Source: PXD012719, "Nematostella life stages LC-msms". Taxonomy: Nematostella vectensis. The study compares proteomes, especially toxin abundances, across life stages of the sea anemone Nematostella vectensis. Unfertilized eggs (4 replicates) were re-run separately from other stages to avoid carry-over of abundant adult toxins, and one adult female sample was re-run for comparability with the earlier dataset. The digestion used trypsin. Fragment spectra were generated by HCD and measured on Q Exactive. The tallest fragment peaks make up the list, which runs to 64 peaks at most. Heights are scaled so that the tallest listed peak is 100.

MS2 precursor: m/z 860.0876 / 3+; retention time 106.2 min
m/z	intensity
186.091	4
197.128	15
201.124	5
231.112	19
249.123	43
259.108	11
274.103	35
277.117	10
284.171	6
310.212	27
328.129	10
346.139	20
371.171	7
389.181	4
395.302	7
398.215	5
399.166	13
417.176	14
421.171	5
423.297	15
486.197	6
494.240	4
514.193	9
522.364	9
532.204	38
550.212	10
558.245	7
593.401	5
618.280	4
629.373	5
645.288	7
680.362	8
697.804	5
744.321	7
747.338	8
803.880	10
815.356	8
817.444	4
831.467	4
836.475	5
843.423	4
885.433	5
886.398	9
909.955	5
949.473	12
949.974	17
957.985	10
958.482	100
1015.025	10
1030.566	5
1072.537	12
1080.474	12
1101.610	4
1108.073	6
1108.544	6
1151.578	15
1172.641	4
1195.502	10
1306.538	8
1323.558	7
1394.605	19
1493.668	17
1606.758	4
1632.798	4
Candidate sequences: {"EFSADIPVLIVAQN[Deamidated]GHAAWC[Carbamidomethyl]NHK": 0.99}
Chemical formula: C115H172N32O34S; Theoretical neutral mass: 2577.2434 Da; Cleavages seen: 17 of 22
Assigned peaks:
- 958.48: y17 2+
- 249.12: a2
- 532.20: b5-H2O
- 274.10: int(SAD)
- 310.21: int(IPV)
- 346.14: b3-H2O
- 1394.61: y12
- 1493.67: y13
- 949.97: y17-NH3 2+
- 423.30: int(IPVL)
- 1151.58: y21 2+
- 197.13: int(PV)
- 417.18: b4-H2O
- 1080.47: y9
- 1072.54: y19 2+
- 259.11: b2-H2O
- 1015.03: y18 2+
- 803.88: y14 2+
- 1195.50: y10
- 277.12: b2
- 550.21: b5
- 522.36: int(PVLIV)
- 886.40: y7
- 815.36: y6
- 747.34: y13 2+
- 1306.54: y11-NH3
- 744.32: y5
- 1323.56: y11
- 558.25: y4
- 645.29: b6-H2O
- 284.17: y2
- 593.40: int(PVLIVA)
- 697.80: y12 2+
- 398.22: y3
- 909.96: y16 2+
- 421.17: int(FSAD)
- 1606.76: y14